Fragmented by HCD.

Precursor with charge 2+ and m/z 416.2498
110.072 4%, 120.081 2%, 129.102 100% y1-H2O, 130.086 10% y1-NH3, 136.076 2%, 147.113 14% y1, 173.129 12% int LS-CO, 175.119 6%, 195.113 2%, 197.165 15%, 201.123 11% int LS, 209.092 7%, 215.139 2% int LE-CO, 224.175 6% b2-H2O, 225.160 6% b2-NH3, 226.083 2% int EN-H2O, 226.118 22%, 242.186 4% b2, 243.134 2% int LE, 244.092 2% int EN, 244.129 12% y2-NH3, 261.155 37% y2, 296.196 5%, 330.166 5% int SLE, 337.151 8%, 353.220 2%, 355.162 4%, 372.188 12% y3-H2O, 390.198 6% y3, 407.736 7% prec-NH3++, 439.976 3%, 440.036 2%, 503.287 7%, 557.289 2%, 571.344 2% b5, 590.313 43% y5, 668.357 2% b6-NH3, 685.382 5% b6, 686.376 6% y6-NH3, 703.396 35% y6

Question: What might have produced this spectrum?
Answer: KLSLENK
Est. probability: 99%

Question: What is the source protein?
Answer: Synaptonemal complex protein 1 (SYCP1, Q15431), residues 522 to 528; it is shared, with other genes numbering 2.

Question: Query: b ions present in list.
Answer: b2, b5 and b6.

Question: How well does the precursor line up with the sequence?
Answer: The mass error is -1.3 ppm, as the calculated m/z is 416.2504.